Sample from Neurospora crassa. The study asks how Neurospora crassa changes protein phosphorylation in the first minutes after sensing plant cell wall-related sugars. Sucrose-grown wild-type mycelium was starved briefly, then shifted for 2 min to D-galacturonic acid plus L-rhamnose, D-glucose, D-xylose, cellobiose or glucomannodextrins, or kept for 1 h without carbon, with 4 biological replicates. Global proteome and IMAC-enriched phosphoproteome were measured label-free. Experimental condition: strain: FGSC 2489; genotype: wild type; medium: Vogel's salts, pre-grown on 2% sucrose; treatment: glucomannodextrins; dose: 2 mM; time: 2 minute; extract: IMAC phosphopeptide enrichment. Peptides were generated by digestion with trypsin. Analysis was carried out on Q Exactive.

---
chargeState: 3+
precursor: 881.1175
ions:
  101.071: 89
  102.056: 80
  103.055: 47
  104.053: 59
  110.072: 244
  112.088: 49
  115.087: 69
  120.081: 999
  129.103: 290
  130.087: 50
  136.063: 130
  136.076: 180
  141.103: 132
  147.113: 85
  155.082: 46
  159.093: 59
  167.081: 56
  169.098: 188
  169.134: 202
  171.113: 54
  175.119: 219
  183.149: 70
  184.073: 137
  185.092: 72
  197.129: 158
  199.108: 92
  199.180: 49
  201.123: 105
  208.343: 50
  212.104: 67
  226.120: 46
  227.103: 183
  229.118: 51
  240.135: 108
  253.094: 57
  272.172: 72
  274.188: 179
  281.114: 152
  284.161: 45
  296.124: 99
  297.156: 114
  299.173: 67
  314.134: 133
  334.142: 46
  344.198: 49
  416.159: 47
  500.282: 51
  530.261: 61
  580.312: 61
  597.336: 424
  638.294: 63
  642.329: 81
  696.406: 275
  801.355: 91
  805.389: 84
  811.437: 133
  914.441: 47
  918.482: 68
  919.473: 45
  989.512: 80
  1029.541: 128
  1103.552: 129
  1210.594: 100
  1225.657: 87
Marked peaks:
- imm F, 120.081
- y5, 597.336
- y6, 696.406
- imm H, 110.072
- y1, 175.119
- int. PV-CO, 169.134
- int. PE, 227.103
- imm Y, 136.076
- y2, 274.188
- int. PV, 197.129
- y7, 811.437
- int. PES, 314.134
- b9, 1103.552
- y9, 1029.541
- int. EV-CO, 201.123
- int. PES-H2O, 296.124
- int. PE-CO, 199.108
- y11, 1225.657
- b6, 805.389
- b5, 642.329
- imm E, 102.056
- b8, 989.512
- int. SP, 185.092
- b7, 918.482
- y5++, 299.173
- int. NP, 212.104
- y5-NH3, 580.312
- int. PVFAD, 530.261
- int. HD, 253.094
- int. SP-H2O, 167.081
- int. EV, 229.118
- y4, 500.282
- imm R-NH3, 112.088
- a2, 199.180
- int. PVF, 344.198
- int. YHD, 416.159
- int. FAD, 334.142
- int. SPV, 284.161
Putative peptide: LLYHDYLANPESPVFADVPPEVR
Conf.: 0.99
Also possible: none
Formula: C123H181N29O36; Monoisotopic mass: 2640.3224 Da; Precursor error: +3.1 ppm; Cleavages seen: 13 of 22; Protein: Hydroxymethylglutaryl-CoA synthase (NCU03922, Q1K5Z3); Precursor neutral mass: 2640.331 Da; Stretches of unproven order: L1-D5, P10-S12, P13-V14, F15-A16, P20-E21